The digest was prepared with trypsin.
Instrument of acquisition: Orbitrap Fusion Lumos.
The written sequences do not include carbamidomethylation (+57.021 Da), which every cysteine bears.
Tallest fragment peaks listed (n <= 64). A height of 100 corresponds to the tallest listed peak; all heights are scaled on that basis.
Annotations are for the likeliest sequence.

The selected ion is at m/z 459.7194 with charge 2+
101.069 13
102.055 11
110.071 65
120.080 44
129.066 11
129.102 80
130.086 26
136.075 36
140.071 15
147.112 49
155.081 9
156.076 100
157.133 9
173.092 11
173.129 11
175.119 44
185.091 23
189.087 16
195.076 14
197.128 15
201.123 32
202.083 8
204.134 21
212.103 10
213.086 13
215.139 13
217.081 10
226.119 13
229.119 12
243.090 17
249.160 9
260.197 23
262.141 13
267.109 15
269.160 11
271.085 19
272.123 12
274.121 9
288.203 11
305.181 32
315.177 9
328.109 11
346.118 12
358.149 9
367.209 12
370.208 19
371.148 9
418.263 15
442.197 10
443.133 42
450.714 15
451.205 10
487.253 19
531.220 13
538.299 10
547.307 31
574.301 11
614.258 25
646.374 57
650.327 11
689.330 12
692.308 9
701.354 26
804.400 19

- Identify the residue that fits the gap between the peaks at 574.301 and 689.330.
  The spacing comes out at 115.029. That corresponds to aspartate (D), residue mass 115.027.

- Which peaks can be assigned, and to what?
  y1 +H = 156.076, y2 +I = 269.160, y3 +T = 370.208, y5 +GF = 574.301, y6 +D = 689.330, b2-18 = 212.103, b2-17 = 213.086, b3-17 = 328.109, b5-18 = 531.220, a1 = 101.069, precursor-18^2 = 450.714, precursor-17^2 = 451.205, immonium H = 110.071, immonium F = 120.080

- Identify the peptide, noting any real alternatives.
  QTDGFTIH
Confidence: 99%

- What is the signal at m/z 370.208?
  The annotation at m/z 370.208 is y3, which stands for the last 3 residues (TIH), charge 1+.

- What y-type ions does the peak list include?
  y1, y2, y3, y5 and y6.

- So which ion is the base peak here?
  The signal at m/z 156.076 is annotated y1: the last residue (H), charge 1+.

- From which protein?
  Radial spoke head protein 9 homolog (g.28612, A0A1B6FI50, Cuerna arida), residues 258 to 265.